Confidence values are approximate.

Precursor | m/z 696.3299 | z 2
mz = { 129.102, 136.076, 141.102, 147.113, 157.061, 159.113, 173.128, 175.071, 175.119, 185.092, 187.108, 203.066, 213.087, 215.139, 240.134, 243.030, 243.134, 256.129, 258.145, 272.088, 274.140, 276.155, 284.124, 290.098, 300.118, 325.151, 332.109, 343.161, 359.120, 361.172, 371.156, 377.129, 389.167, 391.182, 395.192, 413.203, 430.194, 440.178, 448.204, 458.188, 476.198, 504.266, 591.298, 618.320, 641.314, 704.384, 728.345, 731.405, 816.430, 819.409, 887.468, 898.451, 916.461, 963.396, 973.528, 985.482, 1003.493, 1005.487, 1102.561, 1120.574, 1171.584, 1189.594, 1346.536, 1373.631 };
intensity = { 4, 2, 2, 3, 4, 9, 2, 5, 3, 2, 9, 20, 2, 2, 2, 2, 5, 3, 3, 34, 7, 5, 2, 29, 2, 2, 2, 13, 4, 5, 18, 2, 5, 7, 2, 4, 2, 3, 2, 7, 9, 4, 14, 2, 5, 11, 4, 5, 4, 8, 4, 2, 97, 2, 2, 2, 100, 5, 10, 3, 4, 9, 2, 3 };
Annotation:
m/z 147.11: y1
m/z 276.16: y2
m/z 391.18: y3
m/z 504.27: y4
m/z 591.30: y5
m/z 704.38: y6
m/z 819.41: y7
m/z 916.46: y8
m/z 1003.49: y9
m/z 1102.56: y10
m/z 1189.59: y11
m/z 203.07: b2
m/z 290.10: b3
m/z 389.17: b4
m/z 476.20: b5
m/z 129.10: y1-H2O
m/z 258.15: y2-H2O
m/z 898.45: y8-H2O
m/z 985.48: y9-H2O
m/z 1171.58: y11-H2O
m/z 272.09: b3-H2O
m/z 371.16: b4-H2O
m/z 458.19: b5-H2O
m/z 175.07: a2
m/z 361.17: a4
m/z 448.20: a5
m/z 159.11: int SV-CO
m/z 185.09: int SP
m/z 187.11: int SV
m/z 213.09: int PD
m/z 256.13: int SVS-H2O
m/z 274.14: int SVS
m/z 300.12: int SPD
m/z 413.20: int SPDI
m/z 641.31: int PDISID
Leading candidate: SDSVSPDISIDEK
Confidence: almost certain, 99%
Close rivals: n/a
Mods: none
Formula: C57H94N14O26
Precursor error: -0.8 ppm
Matched intensity: 83%
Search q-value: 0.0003
Order taken from the database: S1-D2

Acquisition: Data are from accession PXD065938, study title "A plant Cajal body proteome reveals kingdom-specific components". Species: Nicotiana benthamiana. Sample details: material: leaf nuclear fractions and isolated Cajal bodies; extract: fluorescence-activated sorted nuclei and particles, crosslink reversed; method: label-free, Orbitrap Exploris 480, top20 HCD; pooled peak list. Peptides were generated by digestion with trypsin. Processing: isotope clusters collapsed and converted to charge 1; other peaks left as measured.